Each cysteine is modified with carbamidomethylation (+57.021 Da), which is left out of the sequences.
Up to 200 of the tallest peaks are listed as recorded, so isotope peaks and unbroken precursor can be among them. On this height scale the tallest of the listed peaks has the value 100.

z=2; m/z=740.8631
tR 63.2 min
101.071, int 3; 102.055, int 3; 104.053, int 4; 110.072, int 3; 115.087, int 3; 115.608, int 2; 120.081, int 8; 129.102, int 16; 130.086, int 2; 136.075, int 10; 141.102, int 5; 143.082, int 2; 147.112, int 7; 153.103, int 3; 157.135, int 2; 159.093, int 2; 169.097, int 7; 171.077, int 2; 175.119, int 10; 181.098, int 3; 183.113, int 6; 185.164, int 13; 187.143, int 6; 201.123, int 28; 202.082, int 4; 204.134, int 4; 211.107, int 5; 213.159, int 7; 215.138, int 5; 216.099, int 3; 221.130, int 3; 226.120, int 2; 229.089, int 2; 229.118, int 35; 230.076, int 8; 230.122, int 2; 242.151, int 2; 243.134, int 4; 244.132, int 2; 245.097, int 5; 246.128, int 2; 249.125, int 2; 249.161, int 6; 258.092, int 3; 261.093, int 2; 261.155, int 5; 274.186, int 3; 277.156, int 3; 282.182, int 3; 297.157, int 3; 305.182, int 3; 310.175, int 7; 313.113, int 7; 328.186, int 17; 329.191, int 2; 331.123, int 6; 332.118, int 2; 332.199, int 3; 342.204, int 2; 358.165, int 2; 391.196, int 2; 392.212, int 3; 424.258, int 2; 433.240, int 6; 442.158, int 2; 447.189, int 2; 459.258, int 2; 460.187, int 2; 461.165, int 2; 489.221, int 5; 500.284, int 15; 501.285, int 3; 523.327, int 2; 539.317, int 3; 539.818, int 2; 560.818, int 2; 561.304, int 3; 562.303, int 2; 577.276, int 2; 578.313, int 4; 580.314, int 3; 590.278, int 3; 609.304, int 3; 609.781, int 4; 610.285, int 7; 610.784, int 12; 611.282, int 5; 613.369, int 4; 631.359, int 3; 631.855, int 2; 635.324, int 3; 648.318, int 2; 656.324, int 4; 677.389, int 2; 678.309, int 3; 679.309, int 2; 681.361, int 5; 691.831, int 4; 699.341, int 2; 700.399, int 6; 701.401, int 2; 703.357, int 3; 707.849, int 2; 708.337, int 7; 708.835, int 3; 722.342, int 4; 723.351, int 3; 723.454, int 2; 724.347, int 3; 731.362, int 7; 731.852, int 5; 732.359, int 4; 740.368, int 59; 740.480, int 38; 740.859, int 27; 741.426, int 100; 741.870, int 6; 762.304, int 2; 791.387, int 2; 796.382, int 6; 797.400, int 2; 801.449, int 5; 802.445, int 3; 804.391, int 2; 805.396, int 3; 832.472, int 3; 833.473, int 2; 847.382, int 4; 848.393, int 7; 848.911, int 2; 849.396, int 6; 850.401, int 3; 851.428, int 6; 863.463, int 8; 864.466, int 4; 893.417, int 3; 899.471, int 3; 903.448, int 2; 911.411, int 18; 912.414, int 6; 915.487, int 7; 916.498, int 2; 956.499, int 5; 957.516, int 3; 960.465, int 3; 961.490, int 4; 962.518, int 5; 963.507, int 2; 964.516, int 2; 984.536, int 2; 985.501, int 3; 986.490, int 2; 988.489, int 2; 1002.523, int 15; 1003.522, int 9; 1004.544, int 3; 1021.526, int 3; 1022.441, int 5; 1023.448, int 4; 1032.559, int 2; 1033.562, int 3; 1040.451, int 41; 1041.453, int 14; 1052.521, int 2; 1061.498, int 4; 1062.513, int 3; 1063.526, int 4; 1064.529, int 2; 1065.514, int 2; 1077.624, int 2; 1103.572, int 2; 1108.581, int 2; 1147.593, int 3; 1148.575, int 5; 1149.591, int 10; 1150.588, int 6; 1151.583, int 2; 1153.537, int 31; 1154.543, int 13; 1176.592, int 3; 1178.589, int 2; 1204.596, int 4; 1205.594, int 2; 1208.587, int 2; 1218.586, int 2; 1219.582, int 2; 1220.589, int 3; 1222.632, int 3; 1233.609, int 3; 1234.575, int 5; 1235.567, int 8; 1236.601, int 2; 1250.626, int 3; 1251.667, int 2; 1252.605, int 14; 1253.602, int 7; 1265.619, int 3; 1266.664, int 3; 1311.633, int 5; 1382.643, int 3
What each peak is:
mz,ion
147.112,y1 +K
261.155,y2 +N
433.240,y4 +TA
580.314,y5 +F
681.361,y6 +T
796.382,y7 +D
911.411,y8 +D
1040.451,y9 +E
1153.537,y10 +I
577.276,y10++
1252.605,y11 +V
229.118,b2 +EV
328.186,b3 +V
129.102,y1-H2O
130.086,y1-NH3
244.132,y2-NH3
1022.441,y9-H2O
1235.567,y11-NH3
211.107,b2-H2O
310.175,b3-H2O
102.055,a1
201.123,a2
731.852,prec-H2O++
740.859,prec++
185.164,internal VI-CO
213.159,internal VI
215.138,internal IE-CO
221.130,internal TF-CO
243.134,internal IE
249.125,internal TF
342.204,internal VIE
120.081,imm(F)
230.122,b2 iso1
329.191,b3 iso1
732.359,prec-H2O++ iso1
912.414,y8 iso1
1023.448,y9-H2O iso1
1041.453,y9 iso1
1154.543,y10 iso1
1253.602,y11 iso1
Best hit: EVVIEDDTFTANK, probability 99%
Calculated monoisotopic mass: 1479.7093 Da; Precursor mass error: +1.6 ppm; Explained intensity: 34%; Bonds covered: 10 of 12; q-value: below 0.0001

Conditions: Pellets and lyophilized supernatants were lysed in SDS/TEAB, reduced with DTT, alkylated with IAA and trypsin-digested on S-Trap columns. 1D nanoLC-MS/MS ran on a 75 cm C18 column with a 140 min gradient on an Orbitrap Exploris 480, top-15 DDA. For digestion, trypsin was used. The mass spectrometer used was Orbitrap Exploris 480, with HCD as the fragmentation method.